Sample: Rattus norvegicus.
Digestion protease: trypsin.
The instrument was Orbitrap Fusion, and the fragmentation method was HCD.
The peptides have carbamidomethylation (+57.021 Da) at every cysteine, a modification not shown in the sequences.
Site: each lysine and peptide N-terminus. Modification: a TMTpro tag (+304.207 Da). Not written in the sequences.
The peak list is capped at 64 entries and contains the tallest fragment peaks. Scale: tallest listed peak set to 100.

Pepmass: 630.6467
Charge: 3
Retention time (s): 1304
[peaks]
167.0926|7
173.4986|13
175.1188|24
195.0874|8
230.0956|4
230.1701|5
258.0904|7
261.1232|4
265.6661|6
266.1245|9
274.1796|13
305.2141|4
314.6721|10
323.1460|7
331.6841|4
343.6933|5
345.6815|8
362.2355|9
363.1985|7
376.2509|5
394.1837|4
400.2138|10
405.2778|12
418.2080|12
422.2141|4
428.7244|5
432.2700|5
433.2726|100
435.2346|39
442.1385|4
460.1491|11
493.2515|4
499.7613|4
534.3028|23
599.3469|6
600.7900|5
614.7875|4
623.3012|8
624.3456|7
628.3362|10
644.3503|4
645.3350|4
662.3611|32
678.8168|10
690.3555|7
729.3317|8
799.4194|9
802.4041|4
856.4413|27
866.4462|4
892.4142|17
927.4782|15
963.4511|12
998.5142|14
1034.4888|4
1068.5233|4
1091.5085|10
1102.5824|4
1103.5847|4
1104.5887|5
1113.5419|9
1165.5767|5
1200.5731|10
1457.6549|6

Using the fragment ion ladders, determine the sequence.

The neutral mass calculated from the precursor m/z 630.6467 and charge 3+ is 1888.918 Da.

y ladder from the C-terminus, baseline water + proton = 19.018:
y1 175.1188: +156.1010 = R
y3 435.2346: +260.1158 = a gap that could be L/I + M(+15.99), or P + Y
y4 534.3028: +99.0682 = V
y5 662.3611: +128.0583 = Q
y6 799.4194: +137.0583 = H
y7 856.4413: +57.0219 = G
y8 927.4782: +71.0369 = A
y9 998.5142: +71.0360 = A
y10 1113.5419: +115.0277 = D
y11 1200.5731: +87.0312 = S
y13 1457.6549: +257.0818 = a gap that could be C(+57.02) + P, or E + Q
Remaining mass between the last y ion and MH+: 432.27 = a gap that could be Q, or A + G, after taking off the terminal +304.21

From a start of one proton (1.007), the b ions read from the N-terminal end:
b1 362.2355: +361.2282 = G with the terminal +304.21
b2 433.2726: +71.0371 = A
b4 690.3555: +257.0829 = a gap that could be C(+57.02) + P, or E + Q
b6 892.4142: +202.0587 = a gap that could be A + M, or D + S
b7 963.4511: +71.0369 = A
b8 1034.4888: +71.0377 = A
b9 1091.5085: +57.0197 = G

What the steps support is GA[257.0829]SDAAGHQV[260.1158]R; they leave the rest open.

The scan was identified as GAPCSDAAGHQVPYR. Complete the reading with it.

257.0829: PC(cam), 257.083 by calculation
260.1158: PY, 260.116 by calculation
Its calculated mass is 1888.917 Da, and the precursor gives 1888.918.

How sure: almost certain, 99%
Matched peaks:
167.09,int GH-CO
175.12,y1
195.09,int GH
230.10,int PC-CO
258.09,int PC
261.12,int PY
266.12,int HQ
305.21,whole tag
323.15,int GHQ
331.68,y5^2
362.24,b1
394.18,int AGHQ
400.21,y6^2
405.28,a2
418.21,y3-NH3
422.21,int GHQV
428.72,y7^2
433.27,b2
435.23,y3
460.15,int PCSD
499.76,y9^2
534.30,y4
600.79,y11^2
614.79,b10^2
645.34,y5-NH3
662.36,y5
678.82,b11^2
690.36,b4
729.33,y13^2
799.42,y6
856.44,y7
892.41,b6
927.48,y8
963.45,b7
998.51,y9
1034.49,b8
1091.51,b9
1113.54,y10
1200.57,y11
1457.65,y13